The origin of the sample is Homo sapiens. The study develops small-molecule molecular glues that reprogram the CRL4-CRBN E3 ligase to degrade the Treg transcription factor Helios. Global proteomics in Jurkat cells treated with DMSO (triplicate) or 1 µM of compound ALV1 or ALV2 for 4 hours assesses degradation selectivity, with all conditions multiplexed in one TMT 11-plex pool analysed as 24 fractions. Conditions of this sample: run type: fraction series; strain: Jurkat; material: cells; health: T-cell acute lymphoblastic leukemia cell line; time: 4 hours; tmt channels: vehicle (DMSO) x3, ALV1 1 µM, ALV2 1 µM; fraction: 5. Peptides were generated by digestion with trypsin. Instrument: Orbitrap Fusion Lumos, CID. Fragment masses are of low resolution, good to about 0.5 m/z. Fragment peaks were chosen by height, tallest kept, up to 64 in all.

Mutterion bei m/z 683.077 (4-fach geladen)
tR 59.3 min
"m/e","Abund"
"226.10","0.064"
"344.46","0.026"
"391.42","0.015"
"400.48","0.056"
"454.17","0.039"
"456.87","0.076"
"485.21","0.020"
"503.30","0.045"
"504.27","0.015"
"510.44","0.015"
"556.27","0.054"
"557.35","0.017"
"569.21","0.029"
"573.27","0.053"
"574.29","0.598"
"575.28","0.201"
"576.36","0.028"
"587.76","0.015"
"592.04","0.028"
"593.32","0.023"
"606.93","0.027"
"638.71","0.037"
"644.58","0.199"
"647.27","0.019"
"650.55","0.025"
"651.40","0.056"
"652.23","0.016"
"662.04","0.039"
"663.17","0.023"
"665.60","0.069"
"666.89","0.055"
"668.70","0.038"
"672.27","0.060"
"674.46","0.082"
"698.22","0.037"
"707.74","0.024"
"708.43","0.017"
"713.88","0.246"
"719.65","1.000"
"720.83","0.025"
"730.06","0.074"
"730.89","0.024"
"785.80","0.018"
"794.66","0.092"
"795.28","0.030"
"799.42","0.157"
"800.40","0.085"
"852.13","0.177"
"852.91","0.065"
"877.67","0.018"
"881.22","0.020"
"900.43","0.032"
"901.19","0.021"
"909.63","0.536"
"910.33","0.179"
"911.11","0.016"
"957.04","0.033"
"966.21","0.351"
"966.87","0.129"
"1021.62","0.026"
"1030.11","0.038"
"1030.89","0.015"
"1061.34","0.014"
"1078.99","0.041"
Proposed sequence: [+229.1629]-TATAPQLDDEEM[+15.9949]YSAHMPAHLR
Chance of being right: 0.75
Lower-ranked matches: [+229.1629]-TATAPQLDDEEMYSAHM[+15.9949]PAHLR, probability 0.20
The fragments leave the site open.
Taxon: Homo sapiens
Observed mass: 2728.279 Da
Labelled peaks (best match): [(593.32, "y5"), (665.60, "y11++"), (730.06, "y12++"), (852.13, "y14++"), (909.63, "y15++"), (966.21, "y16++"), (644.58, "y16+++"), (1030.11, "y17++"), (719.65, "y18+++"), (503.30, "b3"), (574.29, "b4"), (799.42, "b6"), (556.27, "b4-H2O"), (794.66, "y13++ or y21-H2O+++"), (504.27, "b3 isotope"), (557.35, "b4-H2O isotope"), (575.28, "b4 isotope"), (800.40, "b6 isotope")]